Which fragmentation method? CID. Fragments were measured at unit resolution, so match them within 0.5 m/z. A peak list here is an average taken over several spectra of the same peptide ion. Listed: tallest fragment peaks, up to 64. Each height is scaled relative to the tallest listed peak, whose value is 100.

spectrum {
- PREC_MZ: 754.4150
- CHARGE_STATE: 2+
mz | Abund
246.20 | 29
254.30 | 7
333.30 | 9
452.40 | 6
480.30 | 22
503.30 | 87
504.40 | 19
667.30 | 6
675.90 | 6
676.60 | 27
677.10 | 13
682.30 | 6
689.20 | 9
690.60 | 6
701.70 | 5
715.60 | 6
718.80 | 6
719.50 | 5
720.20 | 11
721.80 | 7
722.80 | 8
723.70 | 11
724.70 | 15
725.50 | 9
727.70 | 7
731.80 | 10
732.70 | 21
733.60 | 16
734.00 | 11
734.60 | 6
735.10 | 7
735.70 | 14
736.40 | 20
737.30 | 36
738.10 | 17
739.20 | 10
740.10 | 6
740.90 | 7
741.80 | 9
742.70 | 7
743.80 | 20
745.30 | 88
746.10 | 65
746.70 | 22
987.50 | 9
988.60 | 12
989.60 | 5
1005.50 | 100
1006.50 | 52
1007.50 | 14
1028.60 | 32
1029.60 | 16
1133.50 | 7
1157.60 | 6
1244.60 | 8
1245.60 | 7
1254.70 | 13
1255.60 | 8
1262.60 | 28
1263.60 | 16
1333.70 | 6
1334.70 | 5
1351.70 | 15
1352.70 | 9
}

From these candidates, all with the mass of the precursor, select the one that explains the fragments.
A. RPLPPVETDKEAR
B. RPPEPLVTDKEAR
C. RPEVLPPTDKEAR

B, peptide RPPEPLVTDKEAR. Matching the b and y ions to the spectrum gives 12 for A, 16 for B and 12 for C.

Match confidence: 99%
Labelled peaks:
ion	m/z
b9	1005.50
parent-H2O^2+	745.30
y4	503.30
b9 isotope	1006.50
y9	1028.60
y2	246.20
b11	1262.60
y12^2+	676.60
b4	480.30
y4 isotope	504.40
b11 isotope	1263.60
y9 isotope	1029.60
y12	1351.70
y11	1254.70
b9-NH3	988.60
y12 isotope	1352.70
b3-H2O	333.30
b9-H2O	987.50
b11-H2O	1244.60
y11 isotope	1255.60
b10	1133.50
b2	254.30
a4	452.40
y10	1157.60
y6	719.50
b9-NH3 isotope	989.60